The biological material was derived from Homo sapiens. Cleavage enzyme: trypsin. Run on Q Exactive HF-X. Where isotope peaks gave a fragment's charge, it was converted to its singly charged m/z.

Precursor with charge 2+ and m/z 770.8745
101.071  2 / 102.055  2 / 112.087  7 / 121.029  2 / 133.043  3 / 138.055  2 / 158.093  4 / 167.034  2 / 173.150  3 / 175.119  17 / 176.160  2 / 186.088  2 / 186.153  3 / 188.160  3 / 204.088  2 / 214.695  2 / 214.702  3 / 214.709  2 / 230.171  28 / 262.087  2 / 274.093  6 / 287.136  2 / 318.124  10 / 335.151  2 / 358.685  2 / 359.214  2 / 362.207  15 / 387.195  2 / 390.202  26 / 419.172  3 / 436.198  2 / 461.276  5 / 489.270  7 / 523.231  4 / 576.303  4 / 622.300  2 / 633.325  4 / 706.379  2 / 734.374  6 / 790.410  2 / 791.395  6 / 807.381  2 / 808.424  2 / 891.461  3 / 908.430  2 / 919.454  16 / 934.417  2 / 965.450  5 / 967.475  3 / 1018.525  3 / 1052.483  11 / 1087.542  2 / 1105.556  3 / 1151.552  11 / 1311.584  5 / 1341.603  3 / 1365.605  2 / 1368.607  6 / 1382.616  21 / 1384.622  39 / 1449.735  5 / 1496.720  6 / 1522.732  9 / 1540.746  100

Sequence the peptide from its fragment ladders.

Precursor record: m/z 770.8745 | charge 2+ | neutral mass 1539.734 Da.

y ladder, starting at 19.018 for water plus a proton, read from the C-terminus:
y1 175.119: +156.101 = R
y2 335.151: +160.032 = C(+57.02)
y3 436.198: +101.047 = T
y4 523.231: +87.033 = S
y5 622.300: +99.069 = V
y7 807.381: +185.081 = a gap that fits A + N, or G + Q (order open)
y8 908.430: +101.049 = T
y9 965.450: +57.020 = G
y10 1052.483: +87.033 = S
y11 1151.552: +99.069 = V
Between the last y ion and the whole peptide (MH+): 389.19 = C(+57.02) with the terminal +229.16

b ladder, read from the N-terminal end, beginning with a proton (1.007):
b1 390.202: +389.195 = C(+57.02) with the terminal +229.16
b2 489.270: +99.068 = V
b3 576.303: +87.033 = S
b4 633.325: +57.022 = G
b5 734.374: +101.049 = T
b6 791.395: +57.021 = G
b7 919.454: +128.059 = Q
b8 1018.525: +99.071 = V
b9 1105.556: +87.031 = S
MH+ less water exceeds the last b ion by 417.18, corresponding to an unread stretch

The assignment is [+229.1629]-C[+57.0215]VSGTGQVSTC[+57.0215]R, and calculation gives its mass as 1539.734 Da.

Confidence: 0.99
Peak annotations: 175.119 is y1, 335.151 is y2, 436.198 is y3, 523.231 is y4, 622.300 is y5, 807.381 is y7, 908.430 is y8, 965.450 is y9, 1052.483 is y10, 1151.552 is y11, 390.202 is b1, 489.270 is b2, 576.303 is b3, 633.325 is b4, 734.374 is b5, 791.395 is b6, 919.454 is b7, 1018.525 is b8, 1105.556 is b9, 158.093 is y1-NH3, 318.124 is y2-NH3, 419.172 is y3-NH3, 1087.542 is b9-H2O, 362.207 is a1, 461.276 is a2, 706.379 is a5, 891.461 is a7, 1540.746 is prec, 287.136 is TGQ internal, 101.071 is imm Q, 112.087 is imm R-NH3, 133.043 is imm C(cam), 230.171 is cleaved tag